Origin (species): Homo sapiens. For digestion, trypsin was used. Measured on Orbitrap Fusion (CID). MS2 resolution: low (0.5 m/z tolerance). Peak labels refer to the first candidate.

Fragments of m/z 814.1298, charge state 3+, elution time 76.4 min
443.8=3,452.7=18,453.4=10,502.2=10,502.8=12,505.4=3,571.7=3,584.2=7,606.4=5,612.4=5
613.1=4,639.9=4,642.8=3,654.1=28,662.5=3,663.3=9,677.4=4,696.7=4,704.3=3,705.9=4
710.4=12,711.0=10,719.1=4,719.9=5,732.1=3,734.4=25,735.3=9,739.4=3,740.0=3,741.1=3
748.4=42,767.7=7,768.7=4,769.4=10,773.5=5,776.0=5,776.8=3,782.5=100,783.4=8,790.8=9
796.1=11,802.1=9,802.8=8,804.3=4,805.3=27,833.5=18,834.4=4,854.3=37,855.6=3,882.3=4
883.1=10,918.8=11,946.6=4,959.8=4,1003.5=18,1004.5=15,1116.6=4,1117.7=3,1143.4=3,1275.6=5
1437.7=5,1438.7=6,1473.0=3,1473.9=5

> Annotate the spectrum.
* 452.7 = b6 2+
* 502.2 = y10 2+ or b7 2+
* 505.4 = y4
* 606.4 = y5
* 612.4 = b9 2+
* 654.1 = b10-H2O 2+
* 663.3 = b10 2+
* 677.4 = y6
* 710.4 = b11-H2O 2+ or y14-H2O 2+
* 734.4 = y7
* 735.3 = y7 13C
* 769.4 = y15 2+
* 833.5 = y8
* 834.4 = y8 13C
* 854.3 = b14 2+
* 946.6 = y9
* 1003.5 = y10 or b7
* 1116.6 = y11
* 1117.7 = y11 13C

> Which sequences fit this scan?
1. [+229.1629]-VLPIDHVYGTLGIVGATTTQR (prob. 0.99)

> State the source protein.
Periostin (POSTN, Q15063), residues 95 to 115.